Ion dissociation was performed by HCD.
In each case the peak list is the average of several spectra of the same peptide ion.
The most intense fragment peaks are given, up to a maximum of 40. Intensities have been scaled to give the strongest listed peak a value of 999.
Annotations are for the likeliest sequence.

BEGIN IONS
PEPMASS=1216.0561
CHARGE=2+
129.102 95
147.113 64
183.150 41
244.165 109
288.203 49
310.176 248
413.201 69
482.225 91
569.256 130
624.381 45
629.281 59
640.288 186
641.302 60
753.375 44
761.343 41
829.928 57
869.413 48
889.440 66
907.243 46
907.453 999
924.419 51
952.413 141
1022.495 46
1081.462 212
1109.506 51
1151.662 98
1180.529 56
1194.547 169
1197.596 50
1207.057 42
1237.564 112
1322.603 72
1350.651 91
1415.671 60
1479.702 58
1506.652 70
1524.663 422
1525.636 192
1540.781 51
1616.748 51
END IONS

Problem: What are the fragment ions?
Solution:
- y1 +K, 147.113
- y2 +Y, 310.176
- y4 +GD, 482.225
- y5 +S, 569.256
- y6 +A, 640.288
- y7 +L, 753.375
- y9 +PG, 907.453
- y10 +D, 1022.495
- y11 +S, 1109.506
- y12 +A, 1180.529
- y13 +G, 1237.564
- y14 +L, 1350.651
- y15 +E, 1479.702
- y16 +H, 1616.748
- b4, 413.201
- b6 +SE, 629.281
- b8 +WH, 952.413
- b9 +E, 1081.462
- b10 +L, 1194.547
- b12 +GA, 1322.603
- b14 +SD, 1524.663
- y1-H2O, 129.102
- y9-H2O, 889.440
- b14-H2O, 1506.652
- a2, 183.150
- a8, 924.419
- prec-H2O 2+, 1207.057
- y6 13C, 641.302

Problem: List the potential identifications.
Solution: PLSDSEWHELGASDPGLASGDYK (99%)